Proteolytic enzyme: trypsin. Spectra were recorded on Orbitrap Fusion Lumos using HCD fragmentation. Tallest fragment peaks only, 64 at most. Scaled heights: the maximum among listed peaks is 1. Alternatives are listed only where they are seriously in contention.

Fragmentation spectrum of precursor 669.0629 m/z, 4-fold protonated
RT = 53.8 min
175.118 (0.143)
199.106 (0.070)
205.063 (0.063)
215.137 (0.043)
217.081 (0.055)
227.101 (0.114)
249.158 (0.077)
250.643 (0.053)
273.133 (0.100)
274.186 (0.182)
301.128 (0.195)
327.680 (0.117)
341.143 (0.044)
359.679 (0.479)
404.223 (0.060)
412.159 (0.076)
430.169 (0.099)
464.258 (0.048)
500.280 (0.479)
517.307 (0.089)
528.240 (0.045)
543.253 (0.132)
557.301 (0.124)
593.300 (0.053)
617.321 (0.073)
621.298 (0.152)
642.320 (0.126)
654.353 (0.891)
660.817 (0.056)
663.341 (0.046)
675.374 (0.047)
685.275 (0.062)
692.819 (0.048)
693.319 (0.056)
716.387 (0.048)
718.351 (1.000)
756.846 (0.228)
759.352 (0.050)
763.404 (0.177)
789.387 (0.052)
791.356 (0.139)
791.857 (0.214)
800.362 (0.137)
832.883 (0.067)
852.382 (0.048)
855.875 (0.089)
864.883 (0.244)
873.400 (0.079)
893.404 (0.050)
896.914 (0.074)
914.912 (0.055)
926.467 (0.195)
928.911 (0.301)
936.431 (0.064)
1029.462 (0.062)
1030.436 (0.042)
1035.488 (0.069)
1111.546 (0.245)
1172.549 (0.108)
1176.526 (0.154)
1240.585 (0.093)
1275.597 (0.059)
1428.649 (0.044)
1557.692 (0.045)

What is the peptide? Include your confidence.
HYEIVFM(+15.99)VHPDQSEQVPGM(+15.99)IER
Match probability: 99%
Close rivals: none

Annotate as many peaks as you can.
175.118	y1
621.298	y5
718.351	y6
359.679	y6++
301.128	b2
430.169	b3
543.253	b4
642.320	b5
789.387	b6
936.431	b7
1035.488	b8
1172.549	b9
692.819	b11++
756.846	b12++
800.362	b13++
864.883	b14++
928.911	b15++
500.280	y4-CH4SO
557.301	y5-CH4SO
654.353	y6-CH4SO
327.680	y6-CH4SO++
412.159	b3-H2O
791.356	b13-H2O++
855.875	b14-H2O++
1176.526	b20-H2O++
273.133	a2
205.063	internal GM(+15.99)
217.081	internal SE
341.143	internal PDQ
685.275	internal PDQSEQ
693.319	b11++ isotope
791.857	b13-H2O++ isotope